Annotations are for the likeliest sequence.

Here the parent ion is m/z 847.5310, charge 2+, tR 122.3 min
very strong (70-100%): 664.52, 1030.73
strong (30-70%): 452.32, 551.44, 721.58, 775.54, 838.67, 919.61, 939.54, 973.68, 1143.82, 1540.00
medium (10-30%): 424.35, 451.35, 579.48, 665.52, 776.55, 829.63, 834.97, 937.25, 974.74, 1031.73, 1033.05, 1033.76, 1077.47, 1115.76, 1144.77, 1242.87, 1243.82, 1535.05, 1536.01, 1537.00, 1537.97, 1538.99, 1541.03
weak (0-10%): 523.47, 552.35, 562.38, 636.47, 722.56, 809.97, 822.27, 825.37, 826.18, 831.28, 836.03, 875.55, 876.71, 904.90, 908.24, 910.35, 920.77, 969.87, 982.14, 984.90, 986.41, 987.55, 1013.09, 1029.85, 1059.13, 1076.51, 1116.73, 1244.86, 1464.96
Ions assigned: 451.35 = y1+, 579.48 = y2+, 775.54 = y4+, 973.68 = y6+, 1030.73 = y7+, 1143.82 = y8+, 1242.87 = y9+, 452.32 = b1+, 551.44 = b2+, 664.52 = b3+, 721.58 = b4+, 919.61 = b6+, 1115.76 = b8+, 1243.82 = b9+, 562.38 = y2-NH3+, 424.35 = a1+, 523.47 = a2+, 636.47 = a3+, 838.67 = prec-H2O++, 552.35 = b2+ iso1, 665.52 = b3+ iso1, 722.56 = b4+ iso1, 776.55 = y4+ iso1, 920.77 = b6+ iso1, 974.74 = y6+ iso1, 1031.73 = y7+ iso1, 1116.73 = b8+ iso1, 1144.77 = y8+ iso1, 1244.86 = b9+ iso1
Proposed peptides:
* (+304.21)-FVLGPTPVQK(+304.21)	99%
Mods: a TMTpro tag on the N-terminus and a TMTpro tag on K10
Theoretical neutral mass: 1693.0424 Da
Share of listed intensity explained: 66%
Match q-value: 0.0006
From protein: Fibroblast growth factor receptor substrate 2 (FRS2, Q8WU20)
Position in protein: 251-260
Taxon: Homo sapiens
Neutral mass: 1693.047 Da
Order taken from the database: P5-T6, P7-V8

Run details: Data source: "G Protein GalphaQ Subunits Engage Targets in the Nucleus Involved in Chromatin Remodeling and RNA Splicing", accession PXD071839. The sample was prepared from Homo sapiens. Biotin labeling (500 µM, 1 h), streptavidin pulldown, on-bead trypsin digestion, TMT10plex labeling, high-pH reversed-phase fractionation into 8 fractions; nano-LC C18 on Orbitrap Fusion with multinotch SPS-MS3; Proteome Discoverer 2.4. Recorded for this sample: strain: HEK293A; material: cells; extract: streptavidin pulldown of biotinylated proteins; multiplexed conditions: Galphaq(Q209L)-TurboID, Galphaq(wild type)-TurboID, TurboID-CaaX control. Digest: trypsin. The measurements used Orbitrap Fusion as the mass spectrometer and CID for fragmentation. Low-resolution MS/MS; allow 0.5 m/z on fragment masses.